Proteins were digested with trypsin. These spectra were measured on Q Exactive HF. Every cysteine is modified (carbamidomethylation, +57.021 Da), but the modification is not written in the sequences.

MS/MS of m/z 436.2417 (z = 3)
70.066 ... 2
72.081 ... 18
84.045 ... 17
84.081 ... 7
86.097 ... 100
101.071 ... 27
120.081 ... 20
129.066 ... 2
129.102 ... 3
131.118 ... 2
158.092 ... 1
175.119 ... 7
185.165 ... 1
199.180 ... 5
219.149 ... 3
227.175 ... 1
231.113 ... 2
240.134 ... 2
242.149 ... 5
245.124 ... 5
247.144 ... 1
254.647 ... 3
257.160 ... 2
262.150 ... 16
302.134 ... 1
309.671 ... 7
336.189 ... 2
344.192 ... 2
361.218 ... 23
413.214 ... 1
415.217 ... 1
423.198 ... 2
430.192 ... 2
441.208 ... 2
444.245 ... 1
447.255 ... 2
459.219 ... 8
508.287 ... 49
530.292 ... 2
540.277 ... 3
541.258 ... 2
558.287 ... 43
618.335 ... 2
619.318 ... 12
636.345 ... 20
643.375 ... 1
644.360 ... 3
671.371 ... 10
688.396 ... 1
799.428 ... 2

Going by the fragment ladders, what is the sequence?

Neutral precursor mass: 1305.703 Da, from m/z 436.2417 at charge 3+.

From the C-terminus, the y series, with water plus one proton (19.018) as its origin:
y1 175.119: +156.101 = R
y2 262.150: +87.031 = S
y3 361.218: +99.068 = V
y4 508.287: +147.069 = F
y5 636.345: +128.058 = Q
What remains between the final y ion and the whole peptide (MH+)? 670.37 = an open gap

Reading from the N-terminal end, the b series starts at a proton (1.007):
b2 257.160: +256.153 = a gap that fits K + Q (order open)
b3 344.192: +87.032 = S
b4 459.219: +115.027 = D
b5 558.287: +99.068 = V
b6 671.371: +113.084 = L/I
b7 799.428: +128.057 = Q

Putting the steps together: [256.153 Da]SDVLQFVSR. This is not a full sequence. L = Leu or Ile.

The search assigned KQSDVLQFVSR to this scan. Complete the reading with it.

The gap of 256.153 is KQ, calculated 256.154.
Total: 1305.704 Da calculated, 1305.703 Da from the precursor.

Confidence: very high
Labelled peaks: 72.081 immonium V; 84.045 immonium Q-NH3; 84.081 immonium K-NH3; 86.097 immonium L/I; 101.071 immonium Q; 120.081 b2-H2O++; 158.092 y1-NH3+; 175.119 y1+; 219.149 FV-CO internal; 240.134 b2-NH3+; 242.149 LQ internal; 245.124 y2-NH3+; 247.144 FV internal; 254.647 y4++; 257.160 b2+; 262.150 y2+; 302.134 SDV internal; 309.671 y5-H2O++; 336.189 b6++; 344.192 b3+; 361.218 y3+; 415.217 SDVL internal; 430.192 QSDV internal; 441.208 b4-H2O+; 459.219 b4+; 508.287 y4+; 530.292 a5+; 540.277 b5-H2O+; 541.258 b5-NH3+; 558.287 b5+; 618.335 y5-H2O+; 619.318 y5-NH3+; 636.345 y5+; 643.375 a6+; 671.371 b6+; 799.428 b7+